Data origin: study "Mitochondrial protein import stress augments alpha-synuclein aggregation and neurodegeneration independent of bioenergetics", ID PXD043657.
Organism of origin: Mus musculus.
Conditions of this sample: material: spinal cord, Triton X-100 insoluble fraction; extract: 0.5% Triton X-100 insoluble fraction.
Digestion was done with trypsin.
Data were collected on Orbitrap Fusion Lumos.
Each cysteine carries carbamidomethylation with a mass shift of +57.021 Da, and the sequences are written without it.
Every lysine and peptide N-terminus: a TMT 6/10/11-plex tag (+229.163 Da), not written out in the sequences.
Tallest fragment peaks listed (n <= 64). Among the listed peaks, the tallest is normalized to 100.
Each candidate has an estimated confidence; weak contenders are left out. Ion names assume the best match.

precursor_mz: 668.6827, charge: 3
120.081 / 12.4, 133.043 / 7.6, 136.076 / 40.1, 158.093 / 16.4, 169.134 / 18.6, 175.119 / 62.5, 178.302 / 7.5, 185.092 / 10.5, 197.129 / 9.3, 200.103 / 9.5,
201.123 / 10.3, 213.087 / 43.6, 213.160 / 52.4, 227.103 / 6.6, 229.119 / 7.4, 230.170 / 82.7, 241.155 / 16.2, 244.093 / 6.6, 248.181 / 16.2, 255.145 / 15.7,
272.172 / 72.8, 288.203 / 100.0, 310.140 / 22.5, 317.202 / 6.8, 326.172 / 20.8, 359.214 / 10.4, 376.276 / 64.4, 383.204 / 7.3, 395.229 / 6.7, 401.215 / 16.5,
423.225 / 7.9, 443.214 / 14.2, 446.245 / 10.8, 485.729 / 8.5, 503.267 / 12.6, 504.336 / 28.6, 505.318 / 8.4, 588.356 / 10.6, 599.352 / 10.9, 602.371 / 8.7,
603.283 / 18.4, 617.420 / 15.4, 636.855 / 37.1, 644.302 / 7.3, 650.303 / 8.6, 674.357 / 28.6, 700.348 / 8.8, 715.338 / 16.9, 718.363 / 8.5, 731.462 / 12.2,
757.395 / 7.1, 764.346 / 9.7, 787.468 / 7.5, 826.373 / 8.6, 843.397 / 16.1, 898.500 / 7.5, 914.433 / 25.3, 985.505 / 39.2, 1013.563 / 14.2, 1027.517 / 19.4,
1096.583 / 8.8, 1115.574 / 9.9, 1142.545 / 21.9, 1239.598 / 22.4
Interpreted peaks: 175.119 [y1]; 288.203 [y2]; 787.468 [y7]; 1013.563 [y9]; 359.214 [b1]; 446.245 [b2]; 503.267 [b3]; 650.303 [b4]; 764.346 [b5]; 158.093 [y1-17]; 898.500 [y8-18]; 700.348 [b5-64]; 326.172 [int. PEV]; 230.170 [cleaved tag]
Candidate: ESGM(ox)NLNPEVEGTLIR
Confidence: 99%
Mods: oxidation on M4; Share of listed intensity explained: 29%; Cleavages seen: 9 of 15; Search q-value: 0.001; Protein match: Ribosome-recycling factor, mitochondrial (Mrrf, Q9D6S7); Residues: 164-179; Species: Mus musculus; Measured neutral mass: 2003.026 Da; Order not fixed by the main ion series: L6-N7, P8-E9, V10-L14